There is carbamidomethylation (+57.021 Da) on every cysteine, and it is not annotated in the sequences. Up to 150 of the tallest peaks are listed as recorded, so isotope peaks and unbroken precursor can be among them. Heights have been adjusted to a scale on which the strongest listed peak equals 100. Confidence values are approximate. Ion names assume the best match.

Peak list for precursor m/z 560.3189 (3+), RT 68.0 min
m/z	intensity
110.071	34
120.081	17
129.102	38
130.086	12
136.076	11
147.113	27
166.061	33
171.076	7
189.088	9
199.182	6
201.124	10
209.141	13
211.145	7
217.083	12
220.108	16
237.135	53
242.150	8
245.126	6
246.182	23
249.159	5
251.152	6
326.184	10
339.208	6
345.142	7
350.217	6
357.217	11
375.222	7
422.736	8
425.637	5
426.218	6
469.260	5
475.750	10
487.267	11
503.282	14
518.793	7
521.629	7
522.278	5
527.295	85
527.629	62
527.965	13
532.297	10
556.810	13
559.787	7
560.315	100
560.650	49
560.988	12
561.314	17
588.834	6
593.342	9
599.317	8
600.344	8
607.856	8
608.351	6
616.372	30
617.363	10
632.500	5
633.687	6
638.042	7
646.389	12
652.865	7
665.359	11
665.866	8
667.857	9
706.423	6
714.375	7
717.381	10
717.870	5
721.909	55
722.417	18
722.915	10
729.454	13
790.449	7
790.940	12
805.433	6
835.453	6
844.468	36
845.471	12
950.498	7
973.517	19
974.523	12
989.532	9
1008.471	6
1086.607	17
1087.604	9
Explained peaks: 147.113 y(1) +K | 246.182 y(2) +V | 375.222 y(3) +E | 503.282 y(4) +Q | 616.372 y(5) +L | 729.454 y(6) +I | 844.468 y(7) +D | 422.736 y(7)^2 | 973.517 y(8) +E | 487.267 y(8)^2 | 1086.607 y(9) +L | 607.856 y(10)^2 +K | 665.359 y(11)^2 +D | 721.909 y(12)^2 +I | 790.449 y(13)^2 +H | 527.295 y(13)^3 | 237.135 b(2) +VH | 350.217 b(3) +I | 593.342 b(5) +DK | 706.423 b(6) +L | 835.453 b(7) +E | 950.498 b(8) +D | 475.750 b(8)^2 | 532.297 b(9)^2 +I | 588.834 b(10)^2 +L | 652.865 b(11)^2 +Q | 717.381 b(12)^2 +E | 129.102 y(1)-H2O | 130.086 y(1)-NH3 | 357.217 y(3)-H2O | 209.141 a(2) | 560.315 precursor^3 | 242.150 int LQ | 251.152 int HI | 110.071 imm H | 527.629 y(13)^3 13C | 527.965 y(13)^3 13C2 | 560.650 precursor^3 13C | 560.988 precursor^3 13C2 | 665.866 y(11)^2 13C | 722.417 y(12)^2 13C | 722.915 y(12)^2 13C2 | 845.471 y(7) 13C | 974.523 y(8) 13C | 1087.604 y(9) 13C
Candidates:
1) VHIDKLEDILQEVK: 0.99
Mods: none; Molecular formula: C75H127N19O24; Calculated mass: 1677.9301 Da; Precursor mass error: +2.8 ppm; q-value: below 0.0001; From protein: Isoform 3 of Kinesin-like protein KIF1B (Kif1b, Q60575-3); Position in protein: 821-834; Organism: Mus musculus; Measured neutral mass: 1677.935 Da

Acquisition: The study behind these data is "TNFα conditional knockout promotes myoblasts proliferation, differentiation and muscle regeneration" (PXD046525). This one is from Mus musculus. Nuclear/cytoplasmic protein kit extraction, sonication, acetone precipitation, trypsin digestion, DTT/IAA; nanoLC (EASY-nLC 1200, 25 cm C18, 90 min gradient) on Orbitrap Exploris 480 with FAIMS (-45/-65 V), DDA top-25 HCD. Experimental condition: material: primary myoblasts; genotype: floxed control (Tnf flox); time: 2 days differentiation; extract: nuclear protein fraction. The protein sample was treated with trypsin for digestion. Note that the data were acquired on Orbitrap Exploris 480 with HCD fragmentation.